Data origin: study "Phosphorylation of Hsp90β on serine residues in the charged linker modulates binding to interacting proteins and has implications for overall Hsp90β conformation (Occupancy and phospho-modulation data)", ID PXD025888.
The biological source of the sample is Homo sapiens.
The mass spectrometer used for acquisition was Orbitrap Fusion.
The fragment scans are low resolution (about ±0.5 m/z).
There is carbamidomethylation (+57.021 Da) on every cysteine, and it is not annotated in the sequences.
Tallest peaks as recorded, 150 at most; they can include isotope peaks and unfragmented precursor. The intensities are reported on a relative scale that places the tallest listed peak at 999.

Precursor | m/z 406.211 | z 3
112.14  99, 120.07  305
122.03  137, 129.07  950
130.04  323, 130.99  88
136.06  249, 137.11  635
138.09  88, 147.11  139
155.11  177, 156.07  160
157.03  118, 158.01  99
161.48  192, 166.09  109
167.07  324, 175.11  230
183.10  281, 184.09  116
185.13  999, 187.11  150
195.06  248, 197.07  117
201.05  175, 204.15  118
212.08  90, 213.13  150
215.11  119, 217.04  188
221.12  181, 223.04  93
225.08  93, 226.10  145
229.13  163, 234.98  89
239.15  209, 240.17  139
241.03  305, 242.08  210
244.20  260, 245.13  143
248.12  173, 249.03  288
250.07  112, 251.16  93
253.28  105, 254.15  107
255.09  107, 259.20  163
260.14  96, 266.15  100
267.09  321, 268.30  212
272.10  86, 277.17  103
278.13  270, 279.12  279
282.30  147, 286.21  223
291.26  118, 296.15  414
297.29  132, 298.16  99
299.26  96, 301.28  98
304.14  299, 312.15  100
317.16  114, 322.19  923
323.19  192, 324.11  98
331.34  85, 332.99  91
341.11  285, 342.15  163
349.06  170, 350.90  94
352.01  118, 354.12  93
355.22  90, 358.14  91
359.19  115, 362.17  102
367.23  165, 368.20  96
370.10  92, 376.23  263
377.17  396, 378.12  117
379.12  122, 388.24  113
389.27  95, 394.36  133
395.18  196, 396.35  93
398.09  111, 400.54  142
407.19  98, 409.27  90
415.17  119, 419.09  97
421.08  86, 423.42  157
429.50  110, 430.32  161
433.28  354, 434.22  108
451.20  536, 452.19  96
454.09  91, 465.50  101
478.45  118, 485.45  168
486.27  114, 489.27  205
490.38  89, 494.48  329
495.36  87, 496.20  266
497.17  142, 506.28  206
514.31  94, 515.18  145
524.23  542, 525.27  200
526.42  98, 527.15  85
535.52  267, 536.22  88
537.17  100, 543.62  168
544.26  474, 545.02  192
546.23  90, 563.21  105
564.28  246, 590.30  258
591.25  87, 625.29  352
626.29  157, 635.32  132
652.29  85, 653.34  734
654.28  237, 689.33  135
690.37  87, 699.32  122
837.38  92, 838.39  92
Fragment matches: [(185.13, "y1"), (322.19, "y2"), (653.34, "b5"), (524.23, "b4"), (451.20, "y3"), (544.26, "y8^2+"), (296.15, "b2"), (377.17, "b3-H2O"), (167.07, "y1-H2O"), (564.28, "y4"), (654.28, "b5 isotope"), (525.27, "b4 isotope"), (395.18, "b3"), (367.23, "a3"), (378.12, "b3-H2O isotope"), (452.19, "y3 isotope")]
First choice: ER(+10)VEELEHR(+10)
Confidence in the match: 99%
Intensity explained: 24% | Source protein: Golgin subfamily A member 2 (GOLGA2, Q08379) | Species: Homo sapiens